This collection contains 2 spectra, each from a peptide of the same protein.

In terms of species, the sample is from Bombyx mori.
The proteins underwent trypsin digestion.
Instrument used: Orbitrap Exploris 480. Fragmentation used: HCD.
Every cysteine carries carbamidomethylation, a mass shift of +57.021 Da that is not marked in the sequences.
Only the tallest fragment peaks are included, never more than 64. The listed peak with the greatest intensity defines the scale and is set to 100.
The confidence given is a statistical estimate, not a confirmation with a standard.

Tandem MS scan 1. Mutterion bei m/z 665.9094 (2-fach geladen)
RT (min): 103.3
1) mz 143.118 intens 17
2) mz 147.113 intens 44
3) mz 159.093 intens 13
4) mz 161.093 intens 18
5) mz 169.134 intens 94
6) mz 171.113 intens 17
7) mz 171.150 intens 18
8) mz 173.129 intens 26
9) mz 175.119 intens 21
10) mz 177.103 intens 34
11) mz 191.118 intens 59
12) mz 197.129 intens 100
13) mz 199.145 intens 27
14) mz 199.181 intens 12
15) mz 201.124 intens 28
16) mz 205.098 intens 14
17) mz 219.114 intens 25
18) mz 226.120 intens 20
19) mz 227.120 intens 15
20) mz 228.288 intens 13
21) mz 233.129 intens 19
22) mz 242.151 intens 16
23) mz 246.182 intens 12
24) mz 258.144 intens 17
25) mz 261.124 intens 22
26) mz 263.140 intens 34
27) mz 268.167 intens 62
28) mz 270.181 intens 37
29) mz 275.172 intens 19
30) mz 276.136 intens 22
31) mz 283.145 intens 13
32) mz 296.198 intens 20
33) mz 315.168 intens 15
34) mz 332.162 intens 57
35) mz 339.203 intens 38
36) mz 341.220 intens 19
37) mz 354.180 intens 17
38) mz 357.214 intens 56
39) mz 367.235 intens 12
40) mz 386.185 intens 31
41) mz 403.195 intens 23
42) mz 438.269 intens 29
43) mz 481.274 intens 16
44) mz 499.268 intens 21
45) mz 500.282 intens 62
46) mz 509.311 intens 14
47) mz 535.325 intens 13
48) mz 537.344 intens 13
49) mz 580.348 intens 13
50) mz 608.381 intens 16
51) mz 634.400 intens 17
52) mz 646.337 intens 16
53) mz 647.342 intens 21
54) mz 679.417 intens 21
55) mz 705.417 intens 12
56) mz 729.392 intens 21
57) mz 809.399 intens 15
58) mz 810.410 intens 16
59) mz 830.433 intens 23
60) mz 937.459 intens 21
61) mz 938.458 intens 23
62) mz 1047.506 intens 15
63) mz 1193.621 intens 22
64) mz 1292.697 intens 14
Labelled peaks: 161.093: y2; 171.150: a2; 199.145: b2; 242.151: y3-H2O; 270.181: b3; 339.203: y4-H2O; 341.220: b4; 357.214: y4; 438.269: b5; 537.344: b6; 608.381: b7; 679.417: b8
Match: VVAAPVAAPVVPVAA
Match probability: 0.99

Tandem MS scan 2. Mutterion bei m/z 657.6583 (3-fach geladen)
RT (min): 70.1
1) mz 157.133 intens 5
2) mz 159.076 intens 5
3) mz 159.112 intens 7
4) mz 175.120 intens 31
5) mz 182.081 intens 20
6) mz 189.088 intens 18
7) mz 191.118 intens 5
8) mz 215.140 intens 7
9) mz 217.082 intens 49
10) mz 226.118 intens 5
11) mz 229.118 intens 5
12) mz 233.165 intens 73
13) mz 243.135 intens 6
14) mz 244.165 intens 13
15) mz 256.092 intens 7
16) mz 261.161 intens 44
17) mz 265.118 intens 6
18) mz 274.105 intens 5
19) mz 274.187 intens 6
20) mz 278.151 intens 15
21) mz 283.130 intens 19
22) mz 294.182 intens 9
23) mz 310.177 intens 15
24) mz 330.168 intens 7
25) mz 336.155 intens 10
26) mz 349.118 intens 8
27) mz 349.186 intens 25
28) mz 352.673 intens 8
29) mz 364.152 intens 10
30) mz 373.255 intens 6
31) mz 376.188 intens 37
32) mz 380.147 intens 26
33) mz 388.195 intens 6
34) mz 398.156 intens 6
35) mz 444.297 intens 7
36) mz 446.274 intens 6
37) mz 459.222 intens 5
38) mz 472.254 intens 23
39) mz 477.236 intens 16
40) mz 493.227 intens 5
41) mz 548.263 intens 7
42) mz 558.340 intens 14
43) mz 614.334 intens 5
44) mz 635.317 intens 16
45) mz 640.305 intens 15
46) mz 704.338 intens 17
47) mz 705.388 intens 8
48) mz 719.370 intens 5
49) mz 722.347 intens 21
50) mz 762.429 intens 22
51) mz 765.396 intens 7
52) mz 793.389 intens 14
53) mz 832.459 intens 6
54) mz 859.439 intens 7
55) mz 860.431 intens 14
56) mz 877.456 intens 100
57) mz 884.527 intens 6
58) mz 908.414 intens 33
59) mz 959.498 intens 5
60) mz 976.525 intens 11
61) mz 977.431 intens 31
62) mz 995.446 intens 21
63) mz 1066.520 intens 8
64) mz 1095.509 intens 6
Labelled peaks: 159.076: int(SA); 175.120: y1; 256.092: int(SAD-H2O); 274.105: int(SAD); 274.187: y2; 352.673: b6-H2O++; 373.255: y3; 388.195: b7-H2O++; 444.297: y4; 472.254: b4; 558.340: y5; 635.317: b5; 704.338: b6-H2O; 722.347: b6; 762.429: y7; 765.396: a7; 793.389: b7; 860.431: y8-NH3; 877.456: y8; 908.414: b8; 959.498: y9-NH3; 976.525: y9; 977.431: b9-H2O; 995.446: b9
Match: RTVDYSADSVN[+0.9840]GFNAVVR
Match probability: 0.99

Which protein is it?
Putative cuticle protein (BmorCPR70, C0H6R2).

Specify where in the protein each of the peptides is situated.
RTVDYSADSVNGFNAVVR (85-102), VVAAPVAAPVVPVAA (129-143).

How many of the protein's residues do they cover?
They account for 33 of the protein's 194 residues (17%).